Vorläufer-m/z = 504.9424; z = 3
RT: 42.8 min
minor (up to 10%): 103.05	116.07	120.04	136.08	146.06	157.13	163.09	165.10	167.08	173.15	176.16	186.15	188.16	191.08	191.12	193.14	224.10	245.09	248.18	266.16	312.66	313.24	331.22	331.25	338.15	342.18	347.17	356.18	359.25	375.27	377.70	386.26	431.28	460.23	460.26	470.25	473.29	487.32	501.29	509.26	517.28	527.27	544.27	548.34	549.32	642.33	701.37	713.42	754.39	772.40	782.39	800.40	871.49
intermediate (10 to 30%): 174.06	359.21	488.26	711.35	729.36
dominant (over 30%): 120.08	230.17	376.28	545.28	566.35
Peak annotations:
- 376.28: y1
- 566.35: y2
- 713.42: y3
- 871.49: y5
- 359.21: b1
- 488.26: b2
- 545.28: b3
- 642.33: b4
- 729.36: b5
- 800.40: b6
- 359.25: y1-NH3
- 548.34: y2-H2O
- 549.32: y2-NH3
- 470.25: b2-H2O
- 527.27: b3-H2O
- 711.35: b5-H2O
- 782.39: b6-H2O
- 331.22: a1
- 460.26: a2
- 517.28: a3
- 701.37: a5
- 772.40: a6
- 338.15: internal FW(+3.99)
- 120.08: imm(F)
- 230.17: tag ion
Candidates:
#1 (+229.16)-EEGPSAFW(+3.99)K(+229.16) (90%)
Modifications: a TMT 6/10/11-plex tag on the N-terminus, oxidation to kynurenine on W8 and a TMT 6/10/11-plex tag on K9 | Monoisotopic mass: 1511.8026 Da | Protein match: Electrogenic aspartate/glutamate antiporter SLC25A12, mitochondrial (Slc25a12, Q8BH59) | Species: Mus musculus | Measured neutral mass: 1511.805 Da | Order not fixed by the main ion series: none

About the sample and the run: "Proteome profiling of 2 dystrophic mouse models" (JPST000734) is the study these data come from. This sample is of Mus musculus origin. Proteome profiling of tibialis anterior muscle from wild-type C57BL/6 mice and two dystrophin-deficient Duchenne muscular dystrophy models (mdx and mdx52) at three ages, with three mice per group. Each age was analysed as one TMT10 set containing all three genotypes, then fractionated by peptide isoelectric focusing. Protein digestion was performed with trypsin. The fragmentation method was HCD, and the measurements were made on Q Exactive.